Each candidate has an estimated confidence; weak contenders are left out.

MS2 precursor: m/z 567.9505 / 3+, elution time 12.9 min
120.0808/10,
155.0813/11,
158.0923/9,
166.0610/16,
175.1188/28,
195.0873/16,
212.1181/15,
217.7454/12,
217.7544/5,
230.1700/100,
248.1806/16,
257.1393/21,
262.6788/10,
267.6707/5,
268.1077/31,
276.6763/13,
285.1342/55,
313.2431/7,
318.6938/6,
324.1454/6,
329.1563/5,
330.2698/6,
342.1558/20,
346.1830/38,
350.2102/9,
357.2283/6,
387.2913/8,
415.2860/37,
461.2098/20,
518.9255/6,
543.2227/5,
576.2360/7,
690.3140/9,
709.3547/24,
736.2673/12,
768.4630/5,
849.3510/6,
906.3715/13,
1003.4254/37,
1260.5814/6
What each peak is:
y1 +R: 175.1188
y3 +NG: 346.1830
y4 +D: 461.2098
y5 +D: 576.2360
y6 +C[Carbamidomethyl]: 736.2673
y7 +L: 849.3510
y8 +G: 906.3715
y9 +P: 1003.4254
y11^2+ +GK[TMT6plex]: 709.3547
y12^3+ +H: 518.9255
b2 +FH: 285.1342
b3 +G: 342.1558
b4^2+ +K[TMT6plex]: 350.2102
y1-NH3: 158.0923
y3-NH3: 329.1563
b3-H2O: 324.1454
a2: 257.1393
internal-PG: 155.0813
internal-HG: 195.0873
internal-GK[TMT6plex]-CO: 387.2913
internal-GK[TMT6plex]: 415.2860
internal-PGLC[Carbamidomethyl]D: 543.2227
imm F: 120.0808
intact tag: 230.1700
Assignment: FHGK[TMT6plex]PGLC[Carbamidomethyl]DDNGR (secure)
Calculated mass: 1700.8256 Da
Error: +2.4 ppm
Source protein: Hemocyanin type 2 (A0A7R6MNQ8)
Protein positions: 1270-1282
Neutral mass: 1700.830 Da

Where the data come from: The origin of the sample is Haliotis discus hannai. Conditions of this sample: run type: fraction series; material: cerebral ganglion; time of day: 00:00 (group D) and 12:00 (group L) mixed in TMT set. Peptides were generated by digestion with trypsin. Run on LTQ FT, fragmented with HCD.